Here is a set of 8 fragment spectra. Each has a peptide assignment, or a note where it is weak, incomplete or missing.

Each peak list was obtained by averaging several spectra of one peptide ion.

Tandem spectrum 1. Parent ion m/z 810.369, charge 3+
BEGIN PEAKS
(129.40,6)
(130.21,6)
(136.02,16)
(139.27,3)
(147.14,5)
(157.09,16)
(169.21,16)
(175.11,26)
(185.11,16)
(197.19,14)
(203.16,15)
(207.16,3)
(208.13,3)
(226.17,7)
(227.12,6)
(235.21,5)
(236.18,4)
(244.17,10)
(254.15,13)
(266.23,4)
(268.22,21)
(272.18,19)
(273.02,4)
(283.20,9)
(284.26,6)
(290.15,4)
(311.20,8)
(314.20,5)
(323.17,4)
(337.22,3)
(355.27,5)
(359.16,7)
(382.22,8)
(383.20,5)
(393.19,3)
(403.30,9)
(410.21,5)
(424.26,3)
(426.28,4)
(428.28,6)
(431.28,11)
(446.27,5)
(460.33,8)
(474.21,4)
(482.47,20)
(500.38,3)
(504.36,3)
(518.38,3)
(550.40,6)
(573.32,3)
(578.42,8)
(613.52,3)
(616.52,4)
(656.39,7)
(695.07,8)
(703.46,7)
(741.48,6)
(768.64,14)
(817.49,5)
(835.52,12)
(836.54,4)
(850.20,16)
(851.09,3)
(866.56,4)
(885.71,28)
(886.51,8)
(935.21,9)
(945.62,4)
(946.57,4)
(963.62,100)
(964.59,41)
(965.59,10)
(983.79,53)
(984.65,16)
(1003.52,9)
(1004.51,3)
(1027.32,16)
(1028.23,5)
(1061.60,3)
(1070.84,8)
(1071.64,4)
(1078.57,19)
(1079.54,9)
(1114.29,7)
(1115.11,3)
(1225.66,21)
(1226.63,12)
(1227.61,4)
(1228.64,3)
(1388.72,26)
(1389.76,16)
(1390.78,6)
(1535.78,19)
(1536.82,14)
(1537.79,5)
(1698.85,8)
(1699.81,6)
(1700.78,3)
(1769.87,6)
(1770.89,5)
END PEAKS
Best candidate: DSSSSPVAYFYFDPYSRPSEK [99%]
Chemical formula: C111H153N25O37
Intensity explained: 61%
Assignments:
136.02	imm Y
147.14	y1
175.11	a2
185.11	b2-H2O
203.16	b2
272.18	b3-H2O
290.15	b3
359.16	b4-H2O
446.27	b5-H2O
460.33	y4
482.47	y8 2+
613.52	y10 2+
616.52	y5
695.07	y11 2+
703.46	y6
768.64	y12 2+
850.20	y13 2+
866.56	y7
885.71	y14 2+
935.21	y15 2+
945.62	y8-H2O
946.57	y8-NH3
963.62	y8
964.59	y8 iso1
983.79	y16 2+
1027.32	y17 2+
1078.57	y9
1079.54	y9 iso1
1114.29	y19 2+
1225.66	y10
1226.63	y10 iso1
1388.72	y11
1389.76	y11 iso1
1535.78	y12
1536.82	y12 iso1
1698.85	y13
1699.81	y13 iso1
1769.87	y14
1770.89	y14 iso1

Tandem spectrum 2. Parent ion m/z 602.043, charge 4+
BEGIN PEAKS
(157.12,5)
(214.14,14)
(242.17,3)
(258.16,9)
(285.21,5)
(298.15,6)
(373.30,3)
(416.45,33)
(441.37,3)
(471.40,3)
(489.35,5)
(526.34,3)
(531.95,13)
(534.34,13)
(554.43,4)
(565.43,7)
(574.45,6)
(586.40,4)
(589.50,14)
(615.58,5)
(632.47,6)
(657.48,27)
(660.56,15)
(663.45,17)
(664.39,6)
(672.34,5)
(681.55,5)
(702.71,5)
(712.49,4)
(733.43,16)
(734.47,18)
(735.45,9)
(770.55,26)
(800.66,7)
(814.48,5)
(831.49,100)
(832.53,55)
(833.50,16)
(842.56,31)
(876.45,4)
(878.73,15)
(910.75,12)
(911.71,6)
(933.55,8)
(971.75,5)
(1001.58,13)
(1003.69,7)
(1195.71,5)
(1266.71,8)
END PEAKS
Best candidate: AAAADWGVM[+15.9949]HIAGHGIPAELMDR [98%]
Chemical formula: C104H161N31O31S2
Intensity explained: 48%
Source protein: Leucoanthocyanidin dioxygenase (A2, P41213)
Protein positions: 85-107
Assignments:
157.12	y1-H2O
214.14	b3
285.21	b4
416.45	y7 2+
534.34	y4
586.40	b6
589.50	y11-H2O 2+
663.45	y5
664.39	y5 iso1
681.55	y13-H2O 2+
734.47	y6
735.45	y6 iso1
814.48	y7-NH3
831.49	y7
910.75	y17 2+
1001.58	y9
1003.69	y18 2+
1195.71	y11
1266.71	y12

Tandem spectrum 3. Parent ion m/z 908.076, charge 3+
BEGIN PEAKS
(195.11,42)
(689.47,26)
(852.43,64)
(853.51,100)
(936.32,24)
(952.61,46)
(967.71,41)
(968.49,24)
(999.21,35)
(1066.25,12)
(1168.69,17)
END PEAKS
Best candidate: AHGTAVGLPSDDDM[+15.9949]GNSEVGHN[+0.9840]ALGAGR [50%]; alternatively AHGTAVGLPSDDDM[+15.9949]GN[+0.9840]SEVGHNALGAGR [10%]; alternatively other [40%]
These differ only in where the modification sits.
Assignments for the leading candidate:
689.47	b8-H2O
853.51	y9
952.61	y10
1168.69	y12

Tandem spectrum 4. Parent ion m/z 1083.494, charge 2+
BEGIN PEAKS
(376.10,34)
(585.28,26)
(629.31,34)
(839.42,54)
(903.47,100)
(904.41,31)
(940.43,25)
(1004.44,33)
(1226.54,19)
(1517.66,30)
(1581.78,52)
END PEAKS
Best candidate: DGVEALGSM[+15.9949]GNDTPLAVM[+15.9949]SNR [60%]; alternatively other [40%]
Assignments:
376.10	y3
585.28	b6
903.47	y8
904.41	y8 iso1
1004.44	y9
1581.78	y15

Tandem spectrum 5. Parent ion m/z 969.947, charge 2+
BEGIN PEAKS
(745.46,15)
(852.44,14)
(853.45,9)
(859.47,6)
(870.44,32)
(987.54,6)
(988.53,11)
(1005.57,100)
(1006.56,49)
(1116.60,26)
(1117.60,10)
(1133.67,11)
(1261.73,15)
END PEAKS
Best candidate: AM[+15.9949]SDQEKQPYVDQAGQK [90%]
Chemical formula: C80H127N23O31S
Intensity explained: 80%
Assignments:
745.46	y7
987.54	y9-H2O
988.53	y9-NH3
1005.57	y9
1006.56	y9 iso1
1116.60	y10-NH3
1117.60	y10-NH3 iso1
1133.67	y10
1261.73	y11

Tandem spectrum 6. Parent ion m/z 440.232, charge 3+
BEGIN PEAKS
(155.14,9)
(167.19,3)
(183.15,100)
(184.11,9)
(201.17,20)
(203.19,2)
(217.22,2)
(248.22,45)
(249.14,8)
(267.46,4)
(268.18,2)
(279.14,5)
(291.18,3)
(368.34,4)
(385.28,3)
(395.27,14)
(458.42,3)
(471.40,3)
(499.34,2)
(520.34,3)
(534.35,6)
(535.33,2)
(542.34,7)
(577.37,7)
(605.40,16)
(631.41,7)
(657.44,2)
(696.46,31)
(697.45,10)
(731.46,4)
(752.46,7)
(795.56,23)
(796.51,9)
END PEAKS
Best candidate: EVASHVFMGITK [90%]
Chemical formula: C59H95N15O17S
Intensity explained: 43%
Assignments:
201.17	a2
248.22	y2
605.40	b6-H2O
696.46	y6
697.45	y6 iso1
752.46	b7-H2O
795.56	y7
796.51	y7 iso1

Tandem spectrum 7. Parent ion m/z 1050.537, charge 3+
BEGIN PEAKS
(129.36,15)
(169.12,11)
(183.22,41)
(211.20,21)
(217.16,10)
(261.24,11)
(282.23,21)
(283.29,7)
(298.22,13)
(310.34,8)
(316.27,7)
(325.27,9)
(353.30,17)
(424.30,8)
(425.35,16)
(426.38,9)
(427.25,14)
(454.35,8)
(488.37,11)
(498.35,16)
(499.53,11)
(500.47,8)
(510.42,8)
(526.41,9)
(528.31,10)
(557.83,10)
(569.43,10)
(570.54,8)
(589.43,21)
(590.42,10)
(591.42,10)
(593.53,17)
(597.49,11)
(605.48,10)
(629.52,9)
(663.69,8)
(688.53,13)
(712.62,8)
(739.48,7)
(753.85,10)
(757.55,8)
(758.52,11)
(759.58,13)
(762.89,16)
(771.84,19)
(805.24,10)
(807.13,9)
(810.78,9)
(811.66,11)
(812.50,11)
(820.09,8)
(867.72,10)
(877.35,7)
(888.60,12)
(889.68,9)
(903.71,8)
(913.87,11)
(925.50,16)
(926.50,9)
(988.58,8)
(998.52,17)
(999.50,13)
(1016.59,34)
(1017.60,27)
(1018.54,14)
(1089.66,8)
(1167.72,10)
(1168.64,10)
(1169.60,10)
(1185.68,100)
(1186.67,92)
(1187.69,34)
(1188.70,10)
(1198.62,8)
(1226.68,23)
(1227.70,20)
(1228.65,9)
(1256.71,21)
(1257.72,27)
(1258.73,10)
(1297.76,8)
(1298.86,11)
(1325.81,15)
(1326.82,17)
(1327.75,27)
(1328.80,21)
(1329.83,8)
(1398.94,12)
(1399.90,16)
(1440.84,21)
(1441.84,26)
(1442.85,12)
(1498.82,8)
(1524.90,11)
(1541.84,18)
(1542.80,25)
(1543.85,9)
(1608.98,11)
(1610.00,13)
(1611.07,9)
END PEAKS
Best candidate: EREITENGSPIVDTPIAAAPAEEAVTNLNK [99%]
Chemical formula: C134H221N37O50
Intensity explained: 45%
Assignments:
261.24	y2
488.37	y4
528.31	b4
589.43	y5
590.42	y5 iso1
593.53	y11 2+
688.53	y6
758.52	b6
759.58	y7
805.24	y16 2+
820.09	b15 2+
888.60	y8
988.58	a9
998.52	b9-H2O
1016.59	b9
1017.60	y9
1018.54	y9 iso1
1167.72	y11-H2O
1168.64	y11-NH3
1185.68	y11
1186.67	y11 iso1
1226.68	b11
1227.70	b11 iso1
1256.71	y12
1297.76	a12
1325.81	b12
1327.75	y13
1328.80	y13 iso1
1398.94	y14
1440.84	b13
1541.84	b14
1608.98	y16
1610.00	y16 iso1

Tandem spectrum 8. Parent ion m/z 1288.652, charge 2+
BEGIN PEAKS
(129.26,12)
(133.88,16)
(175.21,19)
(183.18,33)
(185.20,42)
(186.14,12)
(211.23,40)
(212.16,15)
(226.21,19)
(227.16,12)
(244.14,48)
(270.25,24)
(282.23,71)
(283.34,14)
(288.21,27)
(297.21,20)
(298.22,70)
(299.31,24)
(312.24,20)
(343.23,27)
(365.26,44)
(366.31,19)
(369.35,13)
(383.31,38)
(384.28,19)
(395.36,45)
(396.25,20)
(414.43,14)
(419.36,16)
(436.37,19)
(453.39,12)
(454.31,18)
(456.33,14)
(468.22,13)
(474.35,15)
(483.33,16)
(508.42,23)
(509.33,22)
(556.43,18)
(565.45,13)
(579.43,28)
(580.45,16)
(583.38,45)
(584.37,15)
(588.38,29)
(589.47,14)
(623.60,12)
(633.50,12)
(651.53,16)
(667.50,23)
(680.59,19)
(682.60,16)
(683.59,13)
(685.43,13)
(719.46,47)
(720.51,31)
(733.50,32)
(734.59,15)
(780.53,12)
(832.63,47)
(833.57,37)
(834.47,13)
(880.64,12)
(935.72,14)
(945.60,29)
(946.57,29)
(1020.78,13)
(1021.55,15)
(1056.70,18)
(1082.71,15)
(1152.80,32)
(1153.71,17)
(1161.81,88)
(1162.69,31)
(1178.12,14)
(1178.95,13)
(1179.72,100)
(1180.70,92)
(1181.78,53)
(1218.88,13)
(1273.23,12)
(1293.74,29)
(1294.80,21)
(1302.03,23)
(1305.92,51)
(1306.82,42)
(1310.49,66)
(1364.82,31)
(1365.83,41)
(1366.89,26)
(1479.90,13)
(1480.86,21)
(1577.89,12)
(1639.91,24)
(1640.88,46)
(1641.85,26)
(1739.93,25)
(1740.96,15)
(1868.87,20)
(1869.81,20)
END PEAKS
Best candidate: AALPLATAEVC[+57.0215]DANPHLIMNGELR [99%]
Chemical formula: C110H182N32O35S2
Intensity explained: 23%
Assignments:
175.21	y1
270.25	y2-H2O
288.21	y2
456.33	y4-H2O
474.35	y4
588.38	y5
589.47	y5 iso1
719.46	y6
832.63	y7
945.60	y8
1020.78	y18 2+
1082.71	y9
1179.72	y10
1180.70	y10 iso1
1293.74	y11
1294.80	y11 iso1
1364.82	y12
1479.90	y13
1639.91	y14

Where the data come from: Organism(s): Zea mays. Note that fragmentation was by HCD. The fragment scans are low resolution (about ±0.5 m/z).